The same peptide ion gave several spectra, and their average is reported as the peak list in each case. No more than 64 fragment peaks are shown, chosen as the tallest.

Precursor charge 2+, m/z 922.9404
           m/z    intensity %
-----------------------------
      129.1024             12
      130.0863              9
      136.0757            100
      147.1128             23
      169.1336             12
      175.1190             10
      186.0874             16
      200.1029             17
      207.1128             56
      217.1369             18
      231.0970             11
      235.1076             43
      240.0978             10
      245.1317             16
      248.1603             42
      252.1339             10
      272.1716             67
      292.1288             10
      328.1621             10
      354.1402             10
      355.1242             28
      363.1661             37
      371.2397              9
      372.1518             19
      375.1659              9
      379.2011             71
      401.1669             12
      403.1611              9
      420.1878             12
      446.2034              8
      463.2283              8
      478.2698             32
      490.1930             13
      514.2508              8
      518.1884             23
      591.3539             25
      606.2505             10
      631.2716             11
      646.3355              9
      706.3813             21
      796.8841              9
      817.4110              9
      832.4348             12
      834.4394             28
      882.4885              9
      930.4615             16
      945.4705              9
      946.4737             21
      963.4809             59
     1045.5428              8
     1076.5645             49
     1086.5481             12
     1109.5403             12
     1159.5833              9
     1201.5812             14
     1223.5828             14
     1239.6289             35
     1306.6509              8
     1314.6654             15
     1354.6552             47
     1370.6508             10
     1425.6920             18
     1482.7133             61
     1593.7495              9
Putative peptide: YAQGADYLEQDLVMTK
How sure: 0.99
Could also be: none close
Formula: C81H125N19O28S
Calculated mass: 1843.8662 Da
Explained intensity: 65%
Cleavages seen: 14 of 15
Species: Escherichia coli
Peak labels:
m/z 129.1024: y1-H2O
m/z 130.0863: y1-NH3
m/z 136.0757: immonium Y
m/z 147.1128: y1
m/z 186.0874: internal QG
m/z 200.1029: internal AQ
m/z 207.1128: a2
m/z 235.1076: b2
m/z 248.1603: y2
m/z 328.1621: internal AQGA
m/z 363.1661: b3
m/z 372.1518: internal QGAD
m/z 379.2011: y3
m/z 403.1611: b4-NH3
m/z 420.1878: b4
m/z 478.2698: y4
m/z 591.3539: y5
m/z 606.2505: b6
m/z 706.3813: y6
m/z 796.8841: y14-H2O^2+
m/z 817.4110: y7-NH3
m/z 834.4394: y7
m/z 945.4705: y8-H2O
m/z 963.4809: y8
m/z 1076.5645: y9
m/z 1239.6289: y10
m/z 1354.6552: y11
m/z 1425.6920: y12
m/z 1482.7133: y13
m/z 1593.7495: y14-NH3

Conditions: The sample originates from Escherichia coli. Precursors were fragmented using HCD.